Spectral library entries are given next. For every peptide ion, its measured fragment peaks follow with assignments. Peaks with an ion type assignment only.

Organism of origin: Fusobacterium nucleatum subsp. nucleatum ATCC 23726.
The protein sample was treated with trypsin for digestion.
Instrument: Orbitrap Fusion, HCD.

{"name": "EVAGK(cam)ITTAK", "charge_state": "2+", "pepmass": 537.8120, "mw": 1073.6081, "peaks": [[129.102, 31, "y1-H2O"], [130.086, 18, "y1-NH3"], [147.113, 32, "y1"], [200.140, 5, "y2-H2O"], [201.124, 100, "a2"], [211.108, 15, "b2-H2O"], [218.150, 13, "y2"], [228.135, 6, "int(VAG)"], [229.119, 16, "b2"], [282.145, 5, "b3-H2O"], [314.183, 8, "int(AGK(cam))"], [319.198, 8, "y3"], [359.727, 4, "y6++"], [388.238, 11, "y7++"], [420.246, 23, "y4"], [423.757, 22, "y8++"], [427.268, 9, "int(AGK(cam)I)"], [473.291, 5, "y9++"], [528.807, 13, "parent-H2O++"], [533.331, 21, "y5"], [637.369, 7, "b6-H2O"], [718.448, 5, "y6"], [775.469, 23, "y7"], [846.506, 51, "y8"]]}
Probability correct: 90%